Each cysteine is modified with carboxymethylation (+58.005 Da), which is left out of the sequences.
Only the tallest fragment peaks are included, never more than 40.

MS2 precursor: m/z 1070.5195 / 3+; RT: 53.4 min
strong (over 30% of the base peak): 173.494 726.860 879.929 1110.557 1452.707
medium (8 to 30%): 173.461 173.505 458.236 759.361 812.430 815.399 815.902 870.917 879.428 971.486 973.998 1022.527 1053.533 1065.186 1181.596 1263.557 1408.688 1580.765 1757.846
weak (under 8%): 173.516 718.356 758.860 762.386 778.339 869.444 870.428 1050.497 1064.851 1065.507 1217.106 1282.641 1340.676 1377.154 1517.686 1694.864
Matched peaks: {"y4": 458.236, "y8": 812.430, "y9": 869.444, "y11": 1053.533, "y12": 1110.557, "y13": 1181.596, "y14": 1282.641, "y16": 1452.707, "y16 2+": 726.860, "y17 2+": 762.386, "y18": 1580.765, "y22 2+": 973.998, "b9": 778.339, "b14": 1263.557, "b17 2+": 758.860, "b18 2+": 815.399, "b20": 1757.846, "b20 2+": 879.428, "b24 2+": 1050.497, "b20-H2O 2+": 870.428, "b20-NH3 2+": 870.917, "precursor-NH3 3+": 1064.851, "b17 2+ isotope": 759.361, "b18 2+ isotope": 815.902, "b20 2+ isotope": 879.929, "precursor-NH3 3+ isotope": 1065.186}
Interpretation: GPSGPP(ox)GPDGNKGEPGVLGAP(ox)GTAGPSGPSGLPGER
Estimated confidence: 0.35
Not ruled out: another sequence or form (0.65)
Measured neutral mass: 3208.537 Da

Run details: The sample was obtained from Sus scrofa. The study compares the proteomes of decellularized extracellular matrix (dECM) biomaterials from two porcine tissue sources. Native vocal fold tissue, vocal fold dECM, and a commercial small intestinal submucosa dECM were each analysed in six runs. Recorded for this sample: material: vocal fold; treatment: native (not decellularized). For digestion, trypsin was used. MS instrument: Orbitrap Fusion.